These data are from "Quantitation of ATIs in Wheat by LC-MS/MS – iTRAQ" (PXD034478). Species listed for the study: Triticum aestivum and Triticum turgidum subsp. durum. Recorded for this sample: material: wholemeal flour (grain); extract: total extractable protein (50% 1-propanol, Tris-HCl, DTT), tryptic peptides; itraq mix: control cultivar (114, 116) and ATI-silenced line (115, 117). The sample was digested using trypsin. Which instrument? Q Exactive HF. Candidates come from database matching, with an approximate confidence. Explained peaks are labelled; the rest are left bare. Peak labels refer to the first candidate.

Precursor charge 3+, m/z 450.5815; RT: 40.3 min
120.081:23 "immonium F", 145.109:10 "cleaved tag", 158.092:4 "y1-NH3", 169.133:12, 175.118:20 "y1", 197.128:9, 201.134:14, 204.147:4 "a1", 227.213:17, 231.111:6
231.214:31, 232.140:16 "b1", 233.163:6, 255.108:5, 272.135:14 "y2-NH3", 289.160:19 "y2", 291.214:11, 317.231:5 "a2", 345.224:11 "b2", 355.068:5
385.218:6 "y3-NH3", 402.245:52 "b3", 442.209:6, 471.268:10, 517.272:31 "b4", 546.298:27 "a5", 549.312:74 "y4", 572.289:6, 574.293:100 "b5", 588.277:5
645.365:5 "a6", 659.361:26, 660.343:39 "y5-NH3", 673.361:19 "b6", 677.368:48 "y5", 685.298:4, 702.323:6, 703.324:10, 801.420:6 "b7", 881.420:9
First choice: [iTRAQ4plex]-SIGN[Deamidated]GVQFLNR (prob. 99%)
Modified residues: an iTRAQ 4-plex tag on the N-terminus and deamidation on N4 | Formula: C56[13C]3H96N17[15N]O18 | Theoretical neutral mass: 1348.7221 Da | Intensity explained: 73% | Backbone bonds with an ion: 9 of 10 | Precursor neutral mass: 1348.723 Da | Order taken from the database: F8-L9